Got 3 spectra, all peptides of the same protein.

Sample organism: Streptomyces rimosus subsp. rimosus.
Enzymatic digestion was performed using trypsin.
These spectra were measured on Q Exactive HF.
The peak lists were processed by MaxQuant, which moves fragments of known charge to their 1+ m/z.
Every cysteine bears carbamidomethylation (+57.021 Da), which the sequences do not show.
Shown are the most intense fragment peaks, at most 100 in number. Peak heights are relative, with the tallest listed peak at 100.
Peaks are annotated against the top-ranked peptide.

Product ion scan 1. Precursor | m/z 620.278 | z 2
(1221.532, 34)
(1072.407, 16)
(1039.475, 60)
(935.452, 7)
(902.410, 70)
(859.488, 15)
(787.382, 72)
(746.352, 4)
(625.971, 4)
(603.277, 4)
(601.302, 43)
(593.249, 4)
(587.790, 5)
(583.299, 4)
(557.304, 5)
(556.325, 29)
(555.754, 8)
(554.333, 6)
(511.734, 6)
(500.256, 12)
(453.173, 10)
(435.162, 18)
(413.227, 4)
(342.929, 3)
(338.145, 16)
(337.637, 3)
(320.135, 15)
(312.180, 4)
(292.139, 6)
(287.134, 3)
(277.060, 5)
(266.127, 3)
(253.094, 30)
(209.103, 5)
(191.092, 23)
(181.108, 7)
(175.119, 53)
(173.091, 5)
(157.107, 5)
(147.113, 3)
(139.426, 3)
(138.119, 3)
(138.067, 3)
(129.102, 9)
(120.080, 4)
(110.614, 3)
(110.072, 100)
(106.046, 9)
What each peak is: imm H (110.07), y1-H2O (157.11), a2 (173.09), y1 (175.12), int AH-CO (181.11), int AH (209.10), int HD (253.09), y2 (312.18), b5++ (320.14), b3 (338.15), y3 (413.23), b4-H2O (435.16), b4 (453.17), y4 (500.26), y8-NH3++ (511.73), y9++ (555.75), y5-H2O (583.30), y5 (601.30), y6 (787.38), y7 (902.41), y8 (1039.48)
Putative peptide: EAHDWTSTHR (prob. 0.99)

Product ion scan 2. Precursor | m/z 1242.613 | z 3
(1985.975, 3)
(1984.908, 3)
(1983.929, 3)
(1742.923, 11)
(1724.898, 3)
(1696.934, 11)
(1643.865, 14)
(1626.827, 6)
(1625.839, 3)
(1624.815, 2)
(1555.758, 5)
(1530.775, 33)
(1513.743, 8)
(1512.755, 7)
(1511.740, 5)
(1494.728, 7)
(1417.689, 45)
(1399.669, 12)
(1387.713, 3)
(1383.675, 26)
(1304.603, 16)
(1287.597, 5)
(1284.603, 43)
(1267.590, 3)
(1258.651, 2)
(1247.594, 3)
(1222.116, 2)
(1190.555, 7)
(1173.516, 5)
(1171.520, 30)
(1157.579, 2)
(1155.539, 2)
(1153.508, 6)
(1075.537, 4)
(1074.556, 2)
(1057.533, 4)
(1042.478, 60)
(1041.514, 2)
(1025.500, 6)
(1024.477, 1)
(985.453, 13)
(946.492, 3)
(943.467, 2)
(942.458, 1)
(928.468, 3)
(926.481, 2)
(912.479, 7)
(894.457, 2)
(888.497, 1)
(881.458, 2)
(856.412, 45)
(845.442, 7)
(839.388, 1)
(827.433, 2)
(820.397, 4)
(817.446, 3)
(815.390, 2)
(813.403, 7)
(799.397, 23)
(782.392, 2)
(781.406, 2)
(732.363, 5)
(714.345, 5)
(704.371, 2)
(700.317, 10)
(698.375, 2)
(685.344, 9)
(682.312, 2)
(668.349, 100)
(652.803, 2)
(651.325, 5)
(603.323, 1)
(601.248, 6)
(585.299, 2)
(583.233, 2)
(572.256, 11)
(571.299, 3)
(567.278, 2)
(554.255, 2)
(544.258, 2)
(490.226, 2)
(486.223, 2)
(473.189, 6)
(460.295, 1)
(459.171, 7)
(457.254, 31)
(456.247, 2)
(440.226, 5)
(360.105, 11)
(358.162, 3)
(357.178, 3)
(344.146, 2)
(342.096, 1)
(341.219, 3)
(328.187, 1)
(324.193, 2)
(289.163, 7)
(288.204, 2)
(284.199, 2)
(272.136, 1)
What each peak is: y2-NH3 (272.14), b3 (284.20), y2 (289.16), int LVD (328.19), b4 (341.22), int DED-H2O (342.10), int VDE (344.15), int DLQ (357.18), int DEI (358.16), int DED (360.11), y4-NH3 (440.23), int DNLL (456.25), y4 (457.25), int VDED (459.17), int DEDL (473.19), int EDLQ (486.22), y5 (571.30), b6-H2O (585.30), b6 (603.32), y6-NH3 (651.33), y6 (668.35), b7-H2O (714.35), b7 (732.36), y7 (799.40), a8 (817.45), b8-H2O (827.43), y8-NH3 (839.39), b8 (845.44), y8 (856.41), b9 (946.49), y9 (985.45), y10-H2O (1024.48), y10 (1042.48), b10-H2O (1057.53), b10 (1075.54), y11-H2O (1153.51), y11 (1171.52), b11 (1190.56), y12-NH3 (1267.59), y12 (1284.60), b12 (1304.60), y13 (1383.68), b13-H2O (1399.67), b13 (1417.69), y14 (1511.74), b14-H2O (1512.76), b14-NH3 (1513.74), b14 (1530.78), y15 (1624.82), b15-H2O (1625.84), b15-NH3 (1626.83), b15 (1643.87), b16-H2O (1724.90), b16 (1742.92), y18 (1983.93)
Putative peptide: LGLGFDEITEDNLLLVDEDLQVLEGEGMPNPANR (prob. 0.99)

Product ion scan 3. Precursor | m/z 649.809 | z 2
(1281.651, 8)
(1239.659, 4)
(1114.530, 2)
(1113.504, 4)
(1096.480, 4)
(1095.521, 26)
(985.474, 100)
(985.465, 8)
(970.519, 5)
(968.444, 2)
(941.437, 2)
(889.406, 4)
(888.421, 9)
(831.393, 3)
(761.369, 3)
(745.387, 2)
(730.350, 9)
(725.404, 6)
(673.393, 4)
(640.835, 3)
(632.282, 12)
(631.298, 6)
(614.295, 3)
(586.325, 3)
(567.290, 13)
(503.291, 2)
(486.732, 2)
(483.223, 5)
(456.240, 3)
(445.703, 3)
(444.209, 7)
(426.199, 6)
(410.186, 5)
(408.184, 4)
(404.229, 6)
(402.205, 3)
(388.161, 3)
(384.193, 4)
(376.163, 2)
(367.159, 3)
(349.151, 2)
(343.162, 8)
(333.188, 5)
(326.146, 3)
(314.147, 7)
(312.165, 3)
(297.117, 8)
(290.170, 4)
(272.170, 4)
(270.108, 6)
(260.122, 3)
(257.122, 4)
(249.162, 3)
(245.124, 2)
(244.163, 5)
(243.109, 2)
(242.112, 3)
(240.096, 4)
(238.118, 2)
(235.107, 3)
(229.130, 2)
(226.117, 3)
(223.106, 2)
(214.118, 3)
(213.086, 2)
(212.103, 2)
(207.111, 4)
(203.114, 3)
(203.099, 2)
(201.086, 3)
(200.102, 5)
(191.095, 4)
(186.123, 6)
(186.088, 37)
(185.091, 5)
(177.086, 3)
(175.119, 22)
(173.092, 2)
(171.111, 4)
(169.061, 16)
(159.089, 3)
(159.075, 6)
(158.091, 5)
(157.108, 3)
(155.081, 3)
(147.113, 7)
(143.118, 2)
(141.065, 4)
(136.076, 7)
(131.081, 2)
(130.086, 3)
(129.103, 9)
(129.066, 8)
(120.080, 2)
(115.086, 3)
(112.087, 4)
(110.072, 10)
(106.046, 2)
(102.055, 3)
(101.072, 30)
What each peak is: imm Q (101.07), imm R-NH3 (112.09), int GT-CO (131.08), imm Y (136.08), int GT-H2O (141.07), int PG (155.08), y1-H2O (157.11), a2 (158.09), int GT (159.08), b2-NH3 (169.06), y1 (175.12), b2 (186.09), int QP (226.12), b3-NH3 (297.12), b3 (314.15), y3 (404.23), y4 (567.29), y5 (730.35), y6 (831.39), y7 (888.42), y8-NH3 (968.44), y8 (985.47), y9-H2O (1095.52)
Putative peptide: GQQPGTYYTQR (prob. 0.99)

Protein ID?
Decarboxylase NovR (novR1, A0ABY3YSG9).

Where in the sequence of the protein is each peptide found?
GQQPGTYYTQR (59-69), LGLGFDEITEDNLLLVDEDLQVLEGEGMPNPANR (70-103), EAHDWTSTHR (229-238).

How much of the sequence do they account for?
Coverage = 55/265 residues = 21%.